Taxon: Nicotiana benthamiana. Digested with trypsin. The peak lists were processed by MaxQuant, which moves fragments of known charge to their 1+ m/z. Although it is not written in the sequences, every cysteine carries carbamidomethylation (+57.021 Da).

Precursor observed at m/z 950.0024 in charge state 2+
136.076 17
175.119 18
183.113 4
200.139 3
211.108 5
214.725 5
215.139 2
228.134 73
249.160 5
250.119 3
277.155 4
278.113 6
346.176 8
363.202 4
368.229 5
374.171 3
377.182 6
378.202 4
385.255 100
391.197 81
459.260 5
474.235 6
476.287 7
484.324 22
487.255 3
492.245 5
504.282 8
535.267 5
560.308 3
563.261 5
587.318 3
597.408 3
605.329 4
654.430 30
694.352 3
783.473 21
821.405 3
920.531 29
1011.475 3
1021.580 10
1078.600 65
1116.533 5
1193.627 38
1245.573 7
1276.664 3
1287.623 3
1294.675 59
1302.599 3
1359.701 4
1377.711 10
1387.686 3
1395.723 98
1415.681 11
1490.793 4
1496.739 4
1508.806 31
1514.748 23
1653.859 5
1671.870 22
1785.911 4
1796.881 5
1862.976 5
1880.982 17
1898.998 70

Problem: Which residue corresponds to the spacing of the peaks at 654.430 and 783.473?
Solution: Spacing 129.043 -> glutamate (E), residue mass 129.043.

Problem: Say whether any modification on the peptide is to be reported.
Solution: No reportable modification.

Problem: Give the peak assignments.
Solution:
* 385.255 = y3
* 1395.723 = y13
* 391.197 = b3
* 228.134 = b2
* 1898.998 = precursor
* 1078.600 = y10
* 1294.675 = y12
* 1193.627 = y11
* 1508.806 = y14
* 654.430 = y6
* 920.531 = y8
* 1514.748 = b14
* 1671.870 = y15
* 484.324 = y4
* 783.473 = y7
* 175.119 = y1
* 136.076 = imm Y
* 1415.681 = b13
* 1377.711 = y13-H2O
* 1021.580 = y9
* 504.282 = b4
* 476.287 = a4
* 1245.573 = b11
* 278.113 = internal NY
* 368.229 = y3-NH3
* 492.245 = internal NYLT
* 249.160 = internal YL-CO
* 211.108 = b2-NH3
* 1653.859 = y15-H2O
* 1116.533 = b10
* 1785.911 = y16
* 1496.739 = b14-H2O
* 605.329 = b5
* 277.155 = internal YL
* 378.202 = internal YLT
* 363.202 = a3
* 1490.793 = y14-H2O
* 200.139 = a2
* 821.405 = b7
* 250.119 = internal NY-CO
* 1387.686 = a13
* 587.318 = b5-H2O
* 1276.664 = y12-H2O
* 374.171 = b3-NH3
* 597.408 = y5
* 487.255 = b4-NH3
* 1302.599 = b12
* 215.139 = internal LT

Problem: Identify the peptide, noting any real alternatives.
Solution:
- LNYLTTDGTHEGLVPLR (0.99)

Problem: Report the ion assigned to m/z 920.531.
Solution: For m/z 920.531, the assignment is y8: the last 8 residues (HEGLVPLR), charge 1+.

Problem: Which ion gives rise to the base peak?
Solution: The peak at m/z 385.255 is y3: the last 3 residues (PLR), charge 1+.